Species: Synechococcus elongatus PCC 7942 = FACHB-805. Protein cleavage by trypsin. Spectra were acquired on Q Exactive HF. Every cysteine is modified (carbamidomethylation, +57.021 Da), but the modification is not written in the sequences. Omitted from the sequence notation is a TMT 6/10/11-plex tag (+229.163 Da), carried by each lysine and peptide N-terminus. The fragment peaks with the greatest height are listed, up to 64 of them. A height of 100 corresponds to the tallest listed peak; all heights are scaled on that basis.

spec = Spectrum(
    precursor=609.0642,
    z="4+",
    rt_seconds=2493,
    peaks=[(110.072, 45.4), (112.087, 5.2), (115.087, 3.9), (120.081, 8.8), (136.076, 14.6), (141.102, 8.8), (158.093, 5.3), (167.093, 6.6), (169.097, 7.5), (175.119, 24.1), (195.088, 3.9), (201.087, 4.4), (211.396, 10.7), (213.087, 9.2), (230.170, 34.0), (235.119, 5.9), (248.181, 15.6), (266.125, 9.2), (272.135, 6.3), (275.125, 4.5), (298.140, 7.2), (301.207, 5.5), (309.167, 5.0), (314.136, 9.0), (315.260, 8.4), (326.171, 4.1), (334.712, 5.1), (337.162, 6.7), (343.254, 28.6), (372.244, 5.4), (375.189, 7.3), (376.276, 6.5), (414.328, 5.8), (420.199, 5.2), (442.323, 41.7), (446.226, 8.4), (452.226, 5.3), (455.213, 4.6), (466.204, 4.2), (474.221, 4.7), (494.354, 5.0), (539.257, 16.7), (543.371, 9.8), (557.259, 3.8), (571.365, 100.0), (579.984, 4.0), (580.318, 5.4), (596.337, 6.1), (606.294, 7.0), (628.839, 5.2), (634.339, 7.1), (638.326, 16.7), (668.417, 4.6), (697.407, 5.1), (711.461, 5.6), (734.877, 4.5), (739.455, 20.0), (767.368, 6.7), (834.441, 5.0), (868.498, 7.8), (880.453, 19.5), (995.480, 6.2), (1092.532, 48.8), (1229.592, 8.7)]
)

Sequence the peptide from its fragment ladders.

Precursor at m/z 609.0642 and 4+, hence neutral mass 2432.228 Da.

The y ladder begins at 19.018 (water plus a proton) and is read from the C-terminus:
y1 175.119: +156.101 = R
y3 452.226: +277.107 = a gap (could be N + Y, in either order)
y4 539.257: +87.031 = S
y5 638.326: +99.069 = V
y6 767.368: +129.042 = E
y7 880.453: +113.085 = L/I
y8 995.480: +115.027 = D
y9 1092.532: +97.052 = P
y10 1229.592: +137.060 = H
From: last y ion; to: whole peptide (MH+); difference: 1203.64 = a gap of unknown composition

Series: b; read from: N-terminus; start: a proton (1.007):
b1 343.254: +342.247 = L/I with the terminal +229.16
b2 442.323: +99.069 = V
b3 571.365: +129.042 = E
b4 668.417: +97.052 = P
b5 739.455: +71.038 = A
b6 868.498: +129.043 = E

Across the two ladders, b 868.498 to the complement of y 1229.592: 336.15 = a gap of unknown composition

These steps get as far as LVEPAE<gap 336.15>HPDLEVS<gap 277.107>R, leaving the gaps open. Any L could be I.

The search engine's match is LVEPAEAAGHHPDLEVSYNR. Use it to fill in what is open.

- AAGH: calculated 336.155, observed 336.15
- YN: calculated 277.106, observed 277.107
Calculated mass 2432.229 Da; observed 2432.228 Da.

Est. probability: 99%
Peak labels: 110.072 [H immonium], 112.087 [R-NH3 immonium], 136.076 [Y immonium], 141.102 [internal PA-CO], 158.093 [y1-NH3], 167.093 [internal GH-CO], 169.097 [internal PA], 175.119 [y1], 195.088 [internal GH], 201.087 [internal AE], 213.087 [internal PD], 230.170 [whole tag], 235.119 [internal HP], 266.125 [internal AGH], 272.135 [y2-NH3], 275.125 [internal HH], 298.140 [internal EPA], 315.260 [a1], 326.171 [internal VEP], 337.162 [internal AAGH], 343.254 [b1], 414.328 [a2], 442.323 [b2], 452.226 [y3], 455.213 [internal PDLE], 539.257 [y4], 543.371 [a3], 571.365 [b3], 606.294 [y10-H2O^2+], 638.326 [y5], 668.417 [b4], 711.461 [a5], 739.455 [b5], 767.368 [y6], 868.498 [b6], 880.453 [y7], 995.480 [y8], 1092.532 [y9], 1229.592 [y10]